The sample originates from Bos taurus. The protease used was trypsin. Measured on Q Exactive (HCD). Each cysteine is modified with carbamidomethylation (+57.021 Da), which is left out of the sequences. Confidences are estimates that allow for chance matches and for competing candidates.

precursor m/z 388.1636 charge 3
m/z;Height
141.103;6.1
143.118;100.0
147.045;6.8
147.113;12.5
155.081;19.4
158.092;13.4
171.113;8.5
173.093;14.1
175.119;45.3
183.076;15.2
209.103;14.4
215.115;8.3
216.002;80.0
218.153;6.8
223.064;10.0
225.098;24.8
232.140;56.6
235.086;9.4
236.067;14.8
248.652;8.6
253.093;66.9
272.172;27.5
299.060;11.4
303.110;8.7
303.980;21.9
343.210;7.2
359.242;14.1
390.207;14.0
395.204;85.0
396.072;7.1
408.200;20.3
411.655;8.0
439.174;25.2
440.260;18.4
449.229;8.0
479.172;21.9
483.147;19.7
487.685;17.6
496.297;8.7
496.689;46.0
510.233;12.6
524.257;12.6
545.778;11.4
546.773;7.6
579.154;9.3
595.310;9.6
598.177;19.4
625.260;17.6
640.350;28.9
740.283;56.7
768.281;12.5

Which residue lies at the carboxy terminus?
Arginine, written R.

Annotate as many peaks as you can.
y1 = 175.119, y2 = 232.140, y3 = 395.204, y4 = 510.233, y5 = 625.260, y6 = 740.283, y7^2 = 439.174, y8^2 = 496.689, b2 = 171.113, b7 = 768.281, y1-NH3 = 158.092, y2-NH3 = 215.115, y8-H2O^2 = 487.685, a2 = 143.118, internal-DH-CO = 225.098, internal-DH = 253.093, internal-DHDD = 483.147

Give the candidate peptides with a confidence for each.
GLDHDDDYGR
Match confidence: confident, 99%

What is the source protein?
Tight junction protein 2 (TJP2, A0A3Q1NJS7), residues 196 to 205.

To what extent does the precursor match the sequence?
Calculation gives m/z 388.1635, hence an error of +0.2 ppm.